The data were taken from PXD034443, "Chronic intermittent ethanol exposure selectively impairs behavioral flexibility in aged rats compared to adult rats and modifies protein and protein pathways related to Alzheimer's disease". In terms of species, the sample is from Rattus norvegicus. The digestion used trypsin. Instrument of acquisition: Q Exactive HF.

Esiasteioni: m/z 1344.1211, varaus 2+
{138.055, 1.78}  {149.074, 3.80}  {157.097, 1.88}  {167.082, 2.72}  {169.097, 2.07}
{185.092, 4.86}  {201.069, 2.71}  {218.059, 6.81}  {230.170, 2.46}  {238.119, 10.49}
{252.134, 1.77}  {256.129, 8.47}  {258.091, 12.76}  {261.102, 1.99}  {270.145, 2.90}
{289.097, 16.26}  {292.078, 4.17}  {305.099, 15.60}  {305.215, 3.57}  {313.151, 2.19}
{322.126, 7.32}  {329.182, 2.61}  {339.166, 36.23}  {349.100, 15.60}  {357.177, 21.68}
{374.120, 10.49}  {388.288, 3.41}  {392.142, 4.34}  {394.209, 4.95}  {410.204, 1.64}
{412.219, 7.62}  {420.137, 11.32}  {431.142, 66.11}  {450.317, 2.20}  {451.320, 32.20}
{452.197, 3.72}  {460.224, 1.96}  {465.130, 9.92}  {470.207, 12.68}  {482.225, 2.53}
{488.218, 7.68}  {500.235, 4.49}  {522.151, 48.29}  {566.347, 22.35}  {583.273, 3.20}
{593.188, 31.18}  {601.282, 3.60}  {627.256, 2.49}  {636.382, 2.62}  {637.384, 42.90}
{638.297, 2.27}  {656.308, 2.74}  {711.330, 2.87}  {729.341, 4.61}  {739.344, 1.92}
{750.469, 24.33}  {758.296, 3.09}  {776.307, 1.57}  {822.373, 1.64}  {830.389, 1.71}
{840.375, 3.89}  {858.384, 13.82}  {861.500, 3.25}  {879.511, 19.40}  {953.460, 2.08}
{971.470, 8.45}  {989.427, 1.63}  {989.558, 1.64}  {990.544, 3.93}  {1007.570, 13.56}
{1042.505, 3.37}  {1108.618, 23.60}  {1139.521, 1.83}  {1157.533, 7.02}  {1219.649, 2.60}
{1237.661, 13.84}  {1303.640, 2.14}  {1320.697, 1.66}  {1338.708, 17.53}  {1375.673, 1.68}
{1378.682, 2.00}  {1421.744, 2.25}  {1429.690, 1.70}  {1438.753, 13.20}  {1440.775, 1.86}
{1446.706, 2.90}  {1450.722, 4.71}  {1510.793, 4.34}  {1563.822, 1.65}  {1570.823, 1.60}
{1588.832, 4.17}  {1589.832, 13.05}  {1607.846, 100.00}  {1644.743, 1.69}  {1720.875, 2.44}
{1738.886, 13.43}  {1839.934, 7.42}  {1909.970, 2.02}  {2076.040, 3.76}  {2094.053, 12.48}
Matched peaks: 451.320 = y1, 566.347 = y2, 637.384 = y3, 750.469 = y4, 879.511 = y5, 1007.570 = y6, 1108.618 = y7, 1237.661 = y8, 1338.708 = y9, 1510.793 = y11, 1607.846 = y12, 1738.886 = y13, 1839.934 = y14, 305.099 = b2, 465.130 = b3, 522.151 = b4, 593.188 = b5, 861.500 = y5-H2O, 989.558 = y6-H2O, 990.544 = y6-NH3, 1219.649 = y8-H2O, 1320.697 = y9-H2O, 1421.744 = y10-H2O, 1589.832 = y12-H2O, 1720.875 = y13-H2O, 157.097 = int(PS-CO), 167.082 = int(PS-H2O), 169.097 = int(AP), 185.092 = int(PS), 218.059 = int(C(cam)G), 238.119 = int(APS-H2O), 252.134 = int(PAT-H2O), 256.129 = int(APS), 270.145 = int(PAT), 289.097 = int(C(cam)GA), 292.078 = int(MC(cam)), 313.151 = int(GAPS), 349.100 = int(MC(cam)G), 357.177 = int(PSAT), 420.137 = int(MC(cam)GA), 488.218 = int(PSATM), 500.235 = int(PATTE), 601.282 = int(PATTET), 305.215 = cleaved tag
Sequence: (ac)-MMC(cam)GAPSATMPATTETQEIADK(tmtpro)
Match confidence: 0.99
Other candidates: none
Modified residues: acetylation on the N-terminus, carbamidomethylation on C3 and a TMTpro tag on K22 | Formula: C104[13C]7H184N26[15N]2O40S4 | Calculated mass: 2686.2283 Da | Precursor mass error: -0.2 ppm | Explained intensity: 65% | Cleavages seen: 17 of 21 | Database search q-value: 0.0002 | From protein: Cystatin-B (Cstb, P01041) | Observed mass: 2686.228 Da | Order taken from the database: M1-M2, P6-A8, A12-T13